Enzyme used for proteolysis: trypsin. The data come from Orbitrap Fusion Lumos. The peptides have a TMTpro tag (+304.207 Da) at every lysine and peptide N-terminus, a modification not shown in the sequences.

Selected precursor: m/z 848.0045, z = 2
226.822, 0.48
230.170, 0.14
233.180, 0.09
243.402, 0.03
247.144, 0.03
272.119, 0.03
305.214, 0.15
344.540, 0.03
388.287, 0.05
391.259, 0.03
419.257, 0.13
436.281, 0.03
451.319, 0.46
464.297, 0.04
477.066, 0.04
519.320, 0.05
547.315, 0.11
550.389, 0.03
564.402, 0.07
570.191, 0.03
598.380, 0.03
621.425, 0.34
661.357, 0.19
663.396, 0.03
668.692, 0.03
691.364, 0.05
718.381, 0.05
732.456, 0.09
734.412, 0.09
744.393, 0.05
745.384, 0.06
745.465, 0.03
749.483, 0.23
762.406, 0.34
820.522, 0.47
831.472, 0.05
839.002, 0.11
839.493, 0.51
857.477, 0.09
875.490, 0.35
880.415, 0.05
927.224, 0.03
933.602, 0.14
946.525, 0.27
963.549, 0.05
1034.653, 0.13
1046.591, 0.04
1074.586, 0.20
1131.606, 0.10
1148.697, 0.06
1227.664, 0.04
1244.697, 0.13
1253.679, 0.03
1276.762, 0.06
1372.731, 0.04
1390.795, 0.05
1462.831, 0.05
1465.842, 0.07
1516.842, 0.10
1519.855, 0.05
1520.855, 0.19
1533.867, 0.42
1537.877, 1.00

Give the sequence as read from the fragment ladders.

Precursor m/z 848.0045 at 2+ works out to 1693.994 Da neutral mass.

From a start of water plus a proton (19.018), the y ions read from the C-terminal end:
y1 451.319: +432.301 = K(+304.21)
y2 564.402: +113.083 = L/I
y3 621.425: +57.023 = G
y4 749.483: +128.058 = Q
y5 820.522: +71.039 = A
y6 933.602: +113.080 = L/I
y7 1034.653: +101.051 = T
y8 1148.697: +114.044 = N
y9 1276.762: +128.065 = Q
What is left from the last y ion to MH+: 418.24 = N with the terminal +304.21

b ladder (N-terminus first), start = proton (1.007):
b1 419.257: +418.250 = N with the terminal +304.21
b2 547.315: +128.058 = Q
b3 661.357: +114.042 = N
b4 762.406: +101.049 = T
b5 875.490: +113.084 = L/I
b6 946.525: +71.035 = A
b7 1074.586: +128.061 = Q
b8 1131.606: +57.020 = G
b9 1244.697: +113.091 = L/I
From the end of the b ladder to the whole peptide (MH+, less water): 432.29 = K(+304.21)

Result: NQNTIAQGLK, 1693.997 Da (calculated). These steps cannot tell L from I.

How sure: 0.99
Ion assignments:
cleaved tag: 305.214
a1: 391.259
b1: 419.257
y1: 451.319
a2: 519.320
b2: 547.315
y2: 564.402
y3: 621.425
b3: 661.357
y4-NH3: 732.456
a4: 734.412
b4-H2O: 744.393
b4-NH3: 745.384
y4: 749.483
b4: 762.406
y5: 820.522
precursor-H2O 2+: 839.002
precursor-NH3 2+: 839.493
b5-H2O: 857.477
b5: 875.490
y6: 933.602
b6: 946.525
y7: 1034.653
a7: 1046.591
b7: 1074.586
b8: 1131.606
y8: 1148.697
b9-NH3: 1227.664
b9: 1244.697
y9: 1276.762